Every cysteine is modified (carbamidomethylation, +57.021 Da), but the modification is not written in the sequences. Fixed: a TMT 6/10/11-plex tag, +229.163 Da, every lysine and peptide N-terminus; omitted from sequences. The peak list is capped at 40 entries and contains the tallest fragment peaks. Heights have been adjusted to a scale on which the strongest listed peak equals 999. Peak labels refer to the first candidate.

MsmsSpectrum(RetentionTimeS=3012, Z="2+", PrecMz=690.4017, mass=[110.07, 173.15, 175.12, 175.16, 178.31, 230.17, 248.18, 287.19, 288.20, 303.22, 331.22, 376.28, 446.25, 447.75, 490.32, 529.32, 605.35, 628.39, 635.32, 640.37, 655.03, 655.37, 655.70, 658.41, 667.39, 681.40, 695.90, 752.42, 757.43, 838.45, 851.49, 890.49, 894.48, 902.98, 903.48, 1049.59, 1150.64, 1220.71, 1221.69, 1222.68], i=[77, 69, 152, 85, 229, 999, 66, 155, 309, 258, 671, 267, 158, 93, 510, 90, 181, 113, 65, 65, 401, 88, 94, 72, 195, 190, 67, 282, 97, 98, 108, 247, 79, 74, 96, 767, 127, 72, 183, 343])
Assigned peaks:
m/z 230.17: intact tag
m/z 303.22: a1+
m/z 331.22: b1+
m/z 376.28: y1+
m/z 490.32: y2+
m/z 529.32: b3+
m/z 605.35: y3+
m/z 628.39: b4+
m/z 681.40: precursor-H2O++
m/z 752.42: y4+
m/z 851.49: y5+
m/z 890.49: b6+
m/z 1049.59: y7+
Ranking: {"TPTVFDNK": "99%"}
Elemental formula: C57[13C]8H104N12[15N]2O18
Calculated monoisotopic mass: 1378.7862 Da
Explained intensity: 56%
Bonds covered: 6 of 7
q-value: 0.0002

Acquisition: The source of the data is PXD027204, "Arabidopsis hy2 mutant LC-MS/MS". The biological material was derived from Arabidopsis thaliana. The study asks how the phytochromobilin synthase gene HY2 takes part in the salt stress response of Arabidopsis. Seedlings of wild type (Col-4) and the hy2 mutant were treated with 200 mM NaCl or water (mock) for 5 h. Proteins were compared by TMT6-labelled quantitative proteomics with peptide pre-fractionation. Recorded for this sample: strain: Col-4; material: seedlings; genotype: wild type; medium: half-strength Murashige and Skoog, 1% sucrose, agar; fraction: 5. The proteins underwent trypsin digestion. Spectra were recorded on Orbitrap Fusion Lumos using HCD fragmentation.